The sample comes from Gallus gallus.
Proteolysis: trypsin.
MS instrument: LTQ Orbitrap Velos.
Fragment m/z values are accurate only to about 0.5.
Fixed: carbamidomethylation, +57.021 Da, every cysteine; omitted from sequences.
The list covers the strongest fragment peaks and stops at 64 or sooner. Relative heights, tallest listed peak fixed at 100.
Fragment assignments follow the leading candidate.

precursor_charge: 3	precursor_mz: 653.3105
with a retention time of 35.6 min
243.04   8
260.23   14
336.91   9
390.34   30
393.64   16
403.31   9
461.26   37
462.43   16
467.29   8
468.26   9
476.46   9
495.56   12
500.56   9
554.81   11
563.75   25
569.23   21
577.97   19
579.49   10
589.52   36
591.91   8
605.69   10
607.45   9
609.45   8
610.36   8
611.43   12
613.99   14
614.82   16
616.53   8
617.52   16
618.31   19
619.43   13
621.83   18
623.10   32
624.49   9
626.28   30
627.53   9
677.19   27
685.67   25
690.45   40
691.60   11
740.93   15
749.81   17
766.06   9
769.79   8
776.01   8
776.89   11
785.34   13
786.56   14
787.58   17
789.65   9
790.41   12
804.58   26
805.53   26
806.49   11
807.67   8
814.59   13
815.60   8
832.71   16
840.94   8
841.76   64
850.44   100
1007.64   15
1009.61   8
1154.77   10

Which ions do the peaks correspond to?
b2 at 260.23, y3 at 390.34, y4 at 461.26, y8-18(2+) at 467.29, y8(2+) at 476.46, b9-18(2+) at 495.56, b10(2+) at 577.97, y5 at 589.52, b11-18(2+) or b11-17(2+) at 626.28, b12(2+) at 685.67, y6 at 690.45, y6 isotope at 691.60, b13(2+) at 749.81, b14-18(2+) at 776.01, b14(2+) at 785.34, y7-18 at 786.56, y7 at 804.58, y14(2+) at 814.59, y15-18(2+) at 840.94, b9 at 1007.64, b10 at 1154.77

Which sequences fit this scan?
1. VCAAKFESNFNTQATNR - high, 99%